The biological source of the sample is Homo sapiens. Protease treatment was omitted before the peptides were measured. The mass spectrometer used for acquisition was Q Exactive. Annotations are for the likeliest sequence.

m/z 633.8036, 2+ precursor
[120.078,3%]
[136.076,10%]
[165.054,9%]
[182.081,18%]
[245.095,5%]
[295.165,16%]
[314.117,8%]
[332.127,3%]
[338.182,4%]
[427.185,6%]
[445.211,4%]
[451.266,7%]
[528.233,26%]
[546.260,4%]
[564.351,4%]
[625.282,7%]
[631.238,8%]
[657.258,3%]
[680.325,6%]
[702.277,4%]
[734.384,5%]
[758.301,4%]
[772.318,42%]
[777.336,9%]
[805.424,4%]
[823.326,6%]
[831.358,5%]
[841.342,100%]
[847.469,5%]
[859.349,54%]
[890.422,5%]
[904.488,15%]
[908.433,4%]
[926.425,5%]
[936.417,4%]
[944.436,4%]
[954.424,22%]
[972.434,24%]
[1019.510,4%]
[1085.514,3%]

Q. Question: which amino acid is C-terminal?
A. It is tyrosine (Y).

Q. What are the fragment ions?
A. 182.081 = y_1 +Y, 295.165 = y_2 +L, 528.233 = b_5, 625.282 = b_6 +P, 772.318 = b_7 +M(ox), 859.349 = b_8 +S, 972.434 = b_9 +L, 1085.514 = b_10 +L, 841.342 = b_8-H2O, 908.433 = b_9-CH4SO, 954.424 = b_9-H2O, 831.358 = a_8, 944.436 = a_9, 245.095 = int. PM(ox), 314.117 = int. PM(ox)S-H2O, 332.127 = int. PM(ox)S, 427.185 = int. PVDD, 445.211 = int. PM(ox)SL, 136.076 = imm. Y

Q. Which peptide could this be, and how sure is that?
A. TPVDDPM(ox)SLLY
Estimated confidence: secure

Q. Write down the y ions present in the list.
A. y1 and y2.

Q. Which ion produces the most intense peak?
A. The identity of the m/z 841.342 peak is b_8-H2O: the first 8 residues (TPVDDPMS), charge 1+ after loss of water.

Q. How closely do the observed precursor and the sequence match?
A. Computed m/z 633.7998, giving +6.1 ppm error.